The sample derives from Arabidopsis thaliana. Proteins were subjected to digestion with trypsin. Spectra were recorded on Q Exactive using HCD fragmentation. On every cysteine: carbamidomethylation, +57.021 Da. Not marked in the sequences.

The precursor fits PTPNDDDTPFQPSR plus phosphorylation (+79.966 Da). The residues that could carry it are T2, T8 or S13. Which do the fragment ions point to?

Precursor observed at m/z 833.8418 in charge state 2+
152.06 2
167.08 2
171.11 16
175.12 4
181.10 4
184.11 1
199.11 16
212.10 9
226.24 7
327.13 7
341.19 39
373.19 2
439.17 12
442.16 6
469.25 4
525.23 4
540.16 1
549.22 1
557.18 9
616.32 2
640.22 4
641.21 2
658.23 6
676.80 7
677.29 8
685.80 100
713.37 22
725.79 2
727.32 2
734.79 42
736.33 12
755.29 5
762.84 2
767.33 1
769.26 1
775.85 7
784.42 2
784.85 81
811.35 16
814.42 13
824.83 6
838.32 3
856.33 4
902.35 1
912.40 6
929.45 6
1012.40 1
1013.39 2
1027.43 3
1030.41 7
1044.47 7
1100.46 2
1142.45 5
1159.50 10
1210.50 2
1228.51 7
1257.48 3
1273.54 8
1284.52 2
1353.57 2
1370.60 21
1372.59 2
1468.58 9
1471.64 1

Agreement with y3 at 439.17, y6 at 811.35 and b11 at 1228.51 is found for S13 but not for T8. The signal assigned to b2 at 199.11, y12++ at 734.79 and y6 at 811.35 is compatible with S13 and not with T2. It is on S13, making the peptide PTPNDDDTPFQPS[Phospho]R.

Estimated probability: 0.99
Matched peaks:
  171.11 a2
  175.12 y1
  181.10 b2-H2O
  184.11 int. PN-CO
  199.11 b2
  212.10 int. PN
  327.13 int. PND
  341.19 y3-H3PO4
  373.19 int. PFQ
  439.17 y3
  442.16 int. PNDD
  469.25 y4-H3PO4
  525.23 b5
  549.22 y4-H2O
  557.18 int. PNDDD
  616.32 y5-H3PO4
  658.23 int. PNDDDT
  685.80 y12-H3PO4++
  713.37 y6-H3PO4
  725.79 y12-H2O++
  734.79 y12++
  736.33 y13-H3PO4++
  755.29 b7
  784.85 p-H3PO4++
  811.35 y6
  814.42 y7-H3PO4
  824.83 p-H2O++
  838.32 b8-H2O
  856.33 b8
  912.40 y7
  929.45 y8-H3PO4
  1027.43 y8
  1044.47 y9-H3PO4
  1100.46 b10
  1142.45 y9
  1159.50 y10-H3PO4
  1210.50 b11-H2O
  1228.51 b11
  1257.48 y10
  1273.54 y11-H3PO4
  1370.60 y12-H3PO4
  1468.58 y12
  1471.64 y13-H3PO4